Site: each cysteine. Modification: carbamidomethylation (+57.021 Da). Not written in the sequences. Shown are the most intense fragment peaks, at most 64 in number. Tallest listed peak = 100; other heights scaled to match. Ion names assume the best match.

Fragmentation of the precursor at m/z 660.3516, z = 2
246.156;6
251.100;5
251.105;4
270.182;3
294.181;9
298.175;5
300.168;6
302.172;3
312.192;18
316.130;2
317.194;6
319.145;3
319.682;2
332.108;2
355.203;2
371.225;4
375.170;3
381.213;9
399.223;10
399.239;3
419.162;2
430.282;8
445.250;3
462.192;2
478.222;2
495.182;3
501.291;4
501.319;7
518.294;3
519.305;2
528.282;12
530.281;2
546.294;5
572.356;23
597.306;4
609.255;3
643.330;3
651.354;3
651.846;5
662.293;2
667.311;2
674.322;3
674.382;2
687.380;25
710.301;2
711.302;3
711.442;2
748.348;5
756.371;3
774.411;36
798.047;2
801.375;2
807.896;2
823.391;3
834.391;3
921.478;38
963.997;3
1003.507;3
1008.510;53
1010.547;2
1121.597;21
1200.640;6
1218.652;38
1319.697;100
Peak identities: y2 246.156, b3-H2O 294.181, internal-PLS 298.175, y3-NH3 300.168, b3 312.192, y3 317.194, b4-H2O 381.213, b4 399.223, y4 430.282, y5 501.319, a5 518.294, b5-H2O 528.282, b5 546.294, y6 572.356, precursor-H2O^2 651.354, precursor-NH3^2 651.846, y7 687.380, b7 748.348, y8 774.411, b8-H2O 801.375, y9 921.478, b10 1003.507, y10 1008.510, y11 1121.597, y12-H2O 1200.640, y12 1218.652, precursor 1319.697
Candidates, best first:
1. TPLSFSDAALAAR: 99%
Mods: none
Chemical formula: C58H94N16O19
Calculated monoisotopic mass: 1318.6881 Da
Share of listed intensity explained: 82%
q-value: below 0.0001
Protein match: 3-methylmercaptopropionyl-CoA ligase (CCNA_00970, A0A0H3C895)
Organism: Caulobacter vibrioides
Stretches of unproven order: A12-R13

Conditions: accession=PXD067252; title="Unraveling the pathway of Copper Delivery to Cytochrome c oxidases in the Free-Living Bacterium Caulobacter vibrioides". Biological source: Caulobacter vibrioides NA1000. Sample conditions: strain: NA1000; material: whole cells. The digest was prepared with trypsin. Acquisition was done on timsTOF Pro.